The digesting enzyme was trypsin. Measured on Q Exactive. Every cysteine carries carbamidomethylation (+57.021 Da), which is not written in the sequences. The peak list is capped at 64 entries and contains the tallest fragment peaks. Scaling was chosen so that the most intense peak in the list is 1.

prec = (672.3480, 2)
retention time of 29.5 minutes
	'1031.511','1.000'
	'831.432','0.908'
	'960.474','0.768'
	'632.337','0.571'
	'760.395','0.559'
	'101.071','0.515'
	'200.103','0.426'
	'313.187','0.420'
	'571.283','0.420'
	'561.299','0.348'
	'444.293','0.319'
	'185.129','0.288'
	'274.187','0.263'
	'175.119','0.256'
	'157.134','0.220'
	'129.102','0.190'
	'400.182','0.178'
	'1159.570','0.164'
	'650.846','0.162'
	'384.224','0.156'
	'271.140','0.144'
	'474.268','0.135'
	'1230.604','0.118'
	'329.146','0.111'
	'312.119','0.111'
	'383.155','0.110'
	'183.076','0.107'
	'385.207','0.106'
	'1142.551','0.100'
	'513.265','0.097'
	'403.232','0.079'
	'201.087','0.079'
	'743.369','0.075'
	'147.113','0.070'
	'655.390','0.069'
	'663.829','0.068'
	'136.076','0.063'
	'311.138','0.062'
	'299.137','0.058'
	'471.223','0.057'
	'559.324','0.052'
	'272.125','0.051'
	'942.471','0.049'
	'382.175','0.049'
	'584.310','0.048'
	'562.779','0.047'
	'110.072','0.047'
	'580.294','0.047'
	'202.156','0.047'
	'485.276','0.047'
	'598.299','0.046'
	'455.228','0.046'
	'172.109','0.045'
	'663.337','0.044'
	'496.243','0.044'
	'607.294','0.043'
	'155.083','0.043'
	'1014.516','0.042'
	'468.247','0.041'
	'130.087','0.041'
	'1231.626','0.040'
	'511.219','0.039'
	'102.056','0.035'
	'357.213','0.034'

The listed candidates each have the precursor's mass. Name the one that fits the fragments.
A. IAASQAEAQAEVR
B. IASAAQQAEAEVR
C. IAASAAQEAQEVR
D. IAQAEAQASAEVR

Answer: D (IAQAEAQASAEVR). Matched b and y fragment ions: 8 for A, 8 for B, 8 for C and 18 for D.

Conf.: 99%
Peak identities: 1031.511 y10; 831.432 y8; 960.474 y9; 632.337 y6; 760.395 y7; 101.071 imm(Q); 200.103 internal-AQ; 313.187 b3; 571.283 y11-H2O++; 561.299 y5; 185.129 b2; 274.187 y2; 175.119 y1; 157.134 a2; 400.182 internal-AQAE; 1159.570 y11; 384.224 b4; 271.140 internal-AQA; 474.268 y4; 1230.604 y12; 329.146 internal-QAE; 183.076 internal-AE-H2O; 1142.551 y11-NH3; 513.265 b5; 403.232 y3; 201.087 internal-AE; 743.369 y7-NH3; 272.125 internal-AEA; 942.471 y9-H2O; 584.310 b6; 580.294 y11++; 172.109 internal-AQ-CO; 496.243 b5-NH3; 607.294 y12-NH3++; 102.056 imm(E)